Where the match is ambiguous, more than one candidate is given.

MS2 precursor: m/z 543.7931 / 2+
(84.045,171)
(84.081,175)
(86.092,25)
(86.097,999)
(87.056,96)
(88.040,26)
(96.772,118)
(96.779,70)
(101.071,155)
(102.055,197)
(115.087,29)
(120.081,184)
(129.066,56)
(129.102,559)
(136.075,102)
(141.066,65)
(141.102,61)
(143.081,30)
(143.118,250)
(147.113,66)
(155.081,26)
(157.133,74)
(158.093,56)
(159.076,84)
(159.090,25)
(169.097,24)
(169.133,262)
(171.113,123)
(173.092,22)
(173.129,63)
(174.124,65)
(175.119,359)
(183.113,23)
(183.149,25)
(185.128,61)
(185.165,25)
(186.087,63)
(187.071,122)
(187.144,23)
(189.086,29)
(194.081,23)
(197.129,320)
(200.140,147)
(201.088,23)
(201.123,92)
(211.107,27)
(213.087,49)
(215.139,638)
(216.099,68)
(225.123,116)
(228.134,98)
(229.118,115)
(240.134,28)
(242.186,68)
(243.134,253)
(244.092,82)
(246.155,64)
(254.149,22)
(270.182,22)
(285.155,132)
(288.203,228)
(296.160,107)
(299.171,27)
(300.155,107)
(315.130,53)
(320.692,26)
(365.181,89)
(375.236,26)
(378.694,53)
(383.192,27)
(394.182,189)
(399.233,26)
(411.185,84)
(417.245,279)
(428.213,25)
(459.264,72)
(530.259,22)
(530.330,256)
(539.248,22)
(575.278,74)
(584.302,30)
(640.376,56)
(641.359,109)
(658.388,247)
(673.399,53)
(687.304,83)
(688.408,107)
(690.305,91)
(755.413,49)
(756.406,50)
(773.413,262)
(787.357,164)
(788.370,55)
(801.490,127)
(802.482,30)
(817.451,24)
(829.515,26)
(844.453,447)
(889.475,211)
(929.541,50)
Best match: ELADQLELR
Chance of being right: 99%
Next best: none in contention
Mods: none | Chemical formula: C46H79N13O17 | Monoisotopic mass: 1085.5717 Da | Mass error: -0.0 ppm | Explained intensity: 51% | Cleavages seen: 7 of 8 | Neutral mass: 1085.572 Da | Residues whose order the peaks leave open: E1-L2
Identified fragments: imm. L/I 86.097, a2 215.139, y7 844.453, y1 175.119, y3 417.245, y6 773.413, y4 530.330, b2 243.134, y5 658.388, y2 288.203, a1 102.055, imm. E-H2O 84.045, imm. Q 101.071, internal-AD 187.071, b2-H2O 225.123, y5-NH3 641.359, internal-LAD 300.155, b3-H2O 296.160, b4-H2O 411.185, internal-AD-CO 159.076, internal-DQ 244.092, internal-LA-CO 157.133, internal-DQ-CO 216.099, internal-LA 185.128, y5-H2O 640.376, y1-NH3 158.093, internal-ADQ 315.130, y6-NH3(2+) 378.694, y5-H2O(2+) 320.692, imm. D 88.040, y3-H2O 399.233, internal-LADQ 428.213, b5-H2O 539.248

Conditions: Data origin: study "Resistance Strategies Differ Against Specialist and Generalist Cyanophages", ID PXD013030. Experimental condition: organism: Synechococcus; treatment: cyanophage infection. Enzyme: trypsin. Setup: Q Exactive, HCD.